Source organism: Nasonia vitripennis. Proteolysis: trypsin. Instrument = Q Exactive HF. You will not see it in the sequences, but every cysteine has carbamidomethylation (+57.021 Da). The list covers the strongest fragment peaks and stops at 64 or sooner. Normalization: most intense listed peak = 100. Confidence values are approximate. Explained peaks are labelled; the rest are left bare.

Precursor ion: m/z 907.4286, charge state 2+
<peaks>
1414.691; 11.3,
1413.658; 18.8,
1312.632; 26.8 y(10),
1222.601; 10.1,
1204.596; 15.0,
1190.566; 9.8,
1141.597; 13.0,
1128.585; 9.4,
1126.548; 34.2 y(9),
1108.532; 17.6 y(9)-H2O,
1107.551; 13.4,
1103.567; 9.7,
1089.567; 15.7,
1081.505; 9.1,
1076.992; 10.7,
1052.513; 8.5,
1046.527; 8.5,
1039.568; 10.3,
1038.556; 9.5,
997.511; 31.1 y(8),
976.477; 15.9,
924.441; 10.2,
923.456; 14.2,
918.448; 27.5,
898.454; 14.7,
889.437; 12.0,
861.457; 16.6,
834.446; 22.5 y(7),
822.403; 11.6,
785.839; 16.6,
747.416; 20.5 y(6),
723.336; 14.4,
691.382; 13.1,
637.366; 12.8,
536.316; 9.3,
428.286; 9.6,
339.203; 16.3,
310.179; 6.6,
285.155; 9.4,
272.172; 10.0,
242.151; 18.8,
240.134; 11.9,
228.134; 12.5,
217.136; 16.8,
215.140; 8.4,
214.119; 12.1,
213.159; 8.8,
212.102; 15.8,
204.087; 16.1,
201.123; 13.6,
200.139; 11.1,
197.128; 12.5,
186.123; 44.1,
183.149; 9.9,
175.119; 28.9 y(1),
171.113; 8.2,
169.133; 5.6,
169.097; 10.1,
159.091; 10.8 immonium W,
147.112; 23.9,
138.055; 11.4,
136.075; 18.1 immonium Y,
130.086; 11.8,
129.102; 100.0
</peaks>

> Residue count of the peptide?
The peptide has 15 residues.

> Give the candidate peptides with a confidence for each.
SGQQTWEYSPQYALR
Est. probability: 0.99

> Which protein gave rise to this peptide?
Mannosyltransferase (A0A7M7LIR4), residues 89 to 103.

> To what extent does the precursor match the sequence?
With a calculated m/z of 907.4288, the error comes to -0.3 ppm.